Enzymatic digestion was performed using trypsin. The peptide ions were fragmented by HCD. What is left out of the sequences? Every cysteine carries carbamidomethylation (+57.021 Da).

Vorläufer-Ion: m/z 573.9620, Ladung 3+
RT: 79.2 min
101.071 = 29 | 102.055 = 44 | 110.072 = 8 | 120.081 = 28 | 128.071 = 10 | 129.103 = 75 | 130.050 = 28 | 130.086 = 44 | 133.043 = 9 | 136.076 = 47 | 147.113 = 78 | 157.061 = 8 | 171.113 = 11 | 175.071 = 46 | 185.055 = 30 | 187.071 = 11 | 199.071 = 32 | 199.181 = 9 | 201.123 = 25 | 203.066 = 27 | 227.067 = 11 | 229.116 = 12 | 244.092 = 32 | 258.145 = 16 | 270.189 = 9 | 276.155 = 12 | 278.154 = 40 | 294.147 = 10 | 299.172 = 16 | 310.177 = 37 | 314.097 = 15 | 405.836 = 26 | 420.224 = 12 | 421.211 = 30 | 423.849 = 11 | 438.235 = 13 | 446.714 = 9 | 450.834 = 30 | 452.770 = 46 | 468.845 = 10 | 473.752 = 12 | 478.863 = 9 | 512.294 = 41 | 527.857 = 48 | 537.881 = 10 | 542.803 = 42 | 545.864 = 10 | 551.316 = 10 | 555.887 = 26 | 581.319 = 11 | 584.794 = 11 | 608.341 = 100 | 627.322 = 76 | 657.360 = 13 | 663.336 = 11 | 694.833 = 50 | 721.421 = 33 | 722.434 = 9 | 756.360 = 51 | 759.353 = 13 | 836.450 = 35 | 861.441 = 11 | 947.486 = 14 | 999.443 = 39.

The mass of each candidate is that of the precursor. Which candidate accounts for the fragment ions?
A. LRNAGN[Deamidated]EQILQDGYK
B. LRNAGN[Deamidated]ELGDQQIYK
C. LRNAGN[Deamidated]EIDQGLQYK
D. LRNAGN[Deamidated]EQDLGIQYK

The answer is D, LRNAGN[Deamidated]EQDLGIQYK.

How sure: 0.95
Annotated peaks:
ion	m/z
immonium Q	101.07
immonium E	102.06
y1-18	129.10
y1-17	130.09
immonium Y	136.08
y1	147.11
int. AGN[Deamidated]	244.09
b2	270.19
int. GIQ	299.17
y2	310.18
y3-18	420.22
y3-17	421.21
y3	438.24
y8-18^2	473.75
b5	512.29
y4	551.32
y5	608.34
b6	627.32
y6	721.42
b7	756.36
y7	836.45
y8-17	947.49
b9	999.44